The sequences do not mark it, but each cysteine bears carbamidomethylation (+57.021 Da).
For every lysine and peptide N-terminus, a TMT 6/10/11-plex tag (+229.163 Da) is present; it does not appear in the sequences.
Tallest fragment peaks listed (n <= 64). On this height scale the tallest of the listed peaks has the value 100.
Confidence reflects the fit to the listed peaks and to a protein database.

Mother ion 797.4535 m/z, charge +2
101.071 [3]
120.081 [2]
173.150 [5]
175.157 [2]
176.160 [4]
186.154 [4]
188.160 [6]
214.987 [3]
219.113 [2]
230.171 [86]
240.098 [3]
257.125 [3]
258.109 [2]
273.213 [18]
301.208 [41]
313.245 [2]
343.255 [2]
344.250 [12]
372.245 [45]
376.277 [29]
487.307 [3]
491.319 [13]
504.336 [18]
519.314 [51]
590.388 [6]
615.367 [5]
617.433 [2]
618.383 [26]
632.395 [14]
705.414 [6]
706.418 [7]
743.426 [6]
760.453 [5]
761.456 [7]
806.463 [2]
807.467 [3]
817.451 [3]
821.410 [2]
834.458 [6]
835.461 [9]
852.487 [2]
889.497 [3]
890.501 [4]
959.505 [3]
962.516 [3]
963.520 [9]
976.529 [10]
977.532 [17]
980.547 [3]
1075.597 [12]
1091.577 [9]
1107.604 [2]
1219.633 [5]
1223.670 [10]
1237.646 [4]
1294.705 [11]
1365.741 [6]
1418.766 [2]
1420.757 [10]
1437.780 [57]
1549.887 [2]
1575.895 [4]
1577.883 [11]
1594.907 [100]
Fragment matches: y1 +K (376.277), y2 +Q (504.336), y3 +Q (632.395), y4 +Q (760.453), y5 +E (889.497), y6 +S (976.529), y7 +V (1075.597), b1 +A (301.208), b2 +A (372.245), b3 +F (519.314), b4 +V (618.383), b5 +S (705.414), b6 +E (834.458), b7 +Q (962.516), y2-NH3 (487.307), y3-NH3 (615.367), y4-NH3 (743.426), y6-NH3 (959.505), a1 (273.213), a2 (344.250), a3 (491.319), a4 (590.388), a6 (806.463), internal AF (219.113), internal EQ-H2O (240.098), internal QQ (257.125), internal EQ (258.109), imm. Q (101.071), imm. F (120.081), whole tag (230.171)
Candidates:
  AAFVSEQQQK (0.99)
Calculated monoisotopic mass: 1592.8928 Da
Share of listed intensity explained: 57%
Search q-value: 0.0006
Organism: Homo sapiens
Neutral mass: 1592.892 Da
Order not fixed by the main ion series: none

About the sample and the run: Biological source: Homo sapiens. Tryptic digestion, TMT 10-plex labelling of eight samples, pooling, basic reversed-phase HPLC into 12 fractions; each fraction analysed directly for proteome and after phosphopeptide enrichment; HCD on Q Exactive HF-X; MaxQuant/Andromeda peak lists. The sample: strain: iPSC line with NKX2-1 GFP and SFTPC tdTomato reporters; material: iPSC-derived alveolar epithelial type 2 cells; genotype: doxycycline-inducible KRAS G12D in AAVS1; extract: whole proteome; tmt mix: doxycycline vs vehicle. The proteins were cleaved with trypsin. The mass spectrometer used for acquisition was Q Exactive HF-X. Fragment peaks have been charge-reduced to 1+ wherever their charge could be determined.